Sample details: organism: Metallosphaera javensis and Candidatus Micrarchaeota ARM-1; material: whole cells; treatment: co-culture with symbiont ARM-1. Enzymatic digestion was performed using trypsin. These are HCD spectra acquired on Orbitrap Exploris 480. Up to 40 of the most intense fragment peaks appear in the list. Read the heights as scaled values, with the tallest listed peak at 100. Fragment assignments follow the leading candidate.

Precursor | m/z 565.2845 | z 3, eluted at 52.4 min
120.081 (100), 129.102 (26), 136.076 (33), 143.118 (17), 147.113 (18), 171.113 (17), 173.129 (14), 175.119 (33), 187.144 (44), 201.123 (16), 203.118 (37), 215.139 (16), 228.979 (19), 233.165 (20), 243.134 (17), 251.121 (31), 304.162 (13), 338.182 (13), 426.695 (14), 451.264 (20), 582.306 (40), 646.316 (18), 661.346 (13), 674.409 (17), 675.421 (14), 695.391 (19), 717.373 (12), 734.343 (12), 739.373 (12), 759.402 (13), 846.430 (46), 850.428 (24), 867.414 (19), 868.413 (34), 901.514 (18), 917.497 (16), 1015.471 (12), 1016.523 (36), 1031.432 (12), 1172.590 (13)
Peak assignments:
y1	175.119
y4	582.306
y5	695.391
b8 2+	426.695
y10-H2O 2+	646.316
int(LSH)	338.182
immonium F	120.081
immonium Y	136.076
Rank 1: PSLSHSENFLYMIR - 0.85 or anything else - 0.15
Modifications: none; Chemical formula: C76H116N20O22S; Calculated monoisotopic mass: 1692.8294 Da; Mass error: +1.4 ppm; Matched intensity: 29%; Backbone bonds with an ion: 4 of 13; Measured neutral mass: 1692.832 Da